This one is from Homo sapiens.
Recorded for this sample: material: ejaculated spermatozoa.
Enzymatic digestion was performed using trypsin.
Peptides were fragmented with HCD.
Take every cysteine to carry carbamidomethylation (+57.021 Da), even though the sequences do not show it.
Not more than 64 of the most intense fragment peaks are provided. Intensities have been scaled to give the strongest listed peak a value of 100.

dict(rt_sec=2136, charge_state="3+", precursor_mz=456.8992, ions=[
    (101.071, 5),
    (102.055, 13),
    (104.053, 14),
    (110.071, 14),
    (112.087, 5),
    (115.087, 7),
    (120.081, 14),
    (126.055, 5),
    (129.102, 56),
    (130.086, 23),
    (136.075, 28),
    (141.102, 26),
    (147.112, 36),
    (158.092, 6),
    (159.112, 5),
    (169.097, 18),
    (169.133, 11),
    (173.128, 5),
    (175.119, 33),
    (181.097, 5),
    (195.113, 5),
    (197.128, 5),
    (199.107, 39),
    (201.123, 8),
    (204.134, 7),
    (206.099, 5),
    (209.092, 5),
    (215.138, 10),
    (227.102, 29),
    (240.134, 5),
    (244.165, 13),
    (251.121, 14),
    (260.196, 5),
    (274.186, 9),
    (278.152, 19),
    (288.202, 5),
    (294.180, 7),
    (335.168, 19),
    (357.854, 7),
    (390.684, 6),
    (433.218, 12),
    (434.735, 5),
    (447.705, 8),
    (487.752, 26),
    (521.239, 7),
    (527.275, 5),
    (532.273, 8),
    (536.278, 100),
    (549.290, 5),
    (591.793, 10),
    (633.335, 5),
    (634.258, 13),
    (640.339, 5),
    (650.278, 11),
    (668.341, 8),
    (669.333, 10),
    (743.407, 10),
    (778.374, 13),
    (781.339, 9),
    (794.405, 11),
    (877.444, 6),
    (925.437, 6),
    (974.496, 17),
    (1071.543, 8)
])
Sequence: APEPPVKENEMK (prob. 99%)
Molecular formula: C59H97N15O20S
Protein match: Maestro heat-like repeat-containing protein family member 2B (MROH2B, Q7Z745)
Residues: 287-298
Species: Homo sapiens
Peak labels: y1 (147.112), y2 (278.152), y4 (521.239), y5 (650.278), y6 (778.374), y7 (877.444), y8 (974.496), y8++ (487.752), y9 (1071.543), y9++ (536.278), y9+++ (357.854), y11+++ (433.218), b2 (169.097), y1-H2O (129.102), y1-NH3 (130.086), y9-H2O++ (527.275), y10-H2O++ (591.793), a2 (141.102), PPV internal (294.180), immonium E (102.055), immonium M (104.053)